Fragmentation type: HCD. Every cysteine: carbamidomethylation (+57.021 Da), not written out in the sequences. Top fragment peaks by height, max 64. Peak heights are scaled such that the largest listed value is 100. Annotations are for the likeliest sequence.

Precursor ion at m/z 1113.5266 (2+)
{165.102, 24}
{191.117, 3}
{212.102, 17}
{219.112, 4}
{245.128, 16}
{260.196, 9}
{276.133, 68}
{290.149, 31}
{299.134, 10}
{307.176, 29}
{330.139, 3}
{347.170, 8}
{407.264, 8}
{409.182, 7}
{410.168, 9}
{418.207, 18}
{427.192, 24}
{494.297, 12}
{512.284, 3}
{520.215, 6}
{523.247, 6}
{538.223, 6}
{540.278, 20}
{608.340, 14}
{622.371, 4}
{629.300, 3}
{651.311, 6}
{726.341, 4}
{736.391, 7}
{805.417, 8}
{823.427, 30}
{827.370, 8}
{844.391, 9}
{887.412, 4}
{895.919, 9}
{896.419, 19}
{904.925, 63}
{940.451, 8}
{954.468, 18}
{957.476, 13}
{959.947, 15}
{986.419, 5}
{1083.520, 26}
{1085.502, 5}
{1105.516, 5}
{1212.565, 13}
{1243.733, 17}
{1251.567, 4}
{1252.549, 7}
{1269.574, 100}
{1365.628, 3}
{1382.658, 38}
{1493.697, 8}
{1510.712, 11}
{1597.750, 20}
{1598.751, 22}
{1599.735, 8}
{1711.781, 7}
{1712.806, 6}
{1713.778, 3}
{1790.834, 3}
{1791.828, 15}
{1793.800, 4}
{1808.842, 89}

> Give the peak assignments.
260.20 is y2 +IK | 407.26 is y3 +F | 494.30 is y4 +S | 608.34 is y5 +N | 736.39 is y6 +Q | 823.43 is y7 +S | 954.47 is y8 +M | 1083.52 is y9 +E | 1269.57 is y11 +GE | 1382.66 is y12 +I | 1510.71 is y13 +Q | 1597.75 is y14 +S | 1711.78 is y15 +N | 1808.84 is y16 +P | 904.93 is y16^2 | 290.15 is b3 +AAF | 418.21 is b4 +Q | 629.30 is b6 +PN | 844.39 is b8 +SQ | 957.48 is b9 +I | 805.42 is y7-H2O | 1251.57 is y11-H2O | 1252.55 is y11-NH3 | 1365.63 is y12-NH3 | 1493.70 is y13-NH3 | 1790.83 is y16-H2O | 1791.83 is y16-NH3 | 895.92 is y16-H2O^2 | 896.42 is y16-NH3^2 | 959.95 is y17-H2O^2 | 827.37 is b8-NH3 | 940.45 is b9-NH3 | 191.12 is internal AF-CO | 212.10 is internal PN | 219.11 is internal AF | 276.13 is internal FQ | 299.13 is internal PNS | 330.14 is internal NSQ | 347.17 is internal AFQ | 427.19 is internal QPNS | 540.28 is internal PNSQI | 1598.75 is y14+i

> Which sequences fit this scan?
AAFQPNSQIGEEMSQNSFIK - 0.99

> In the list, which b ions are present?
b3, b4, b6, b8 and b9.

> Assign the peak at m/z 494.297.
The peak at m/z 494.297 belongs to y4, i.e. the last 4 residues (SFIK), charge 1+.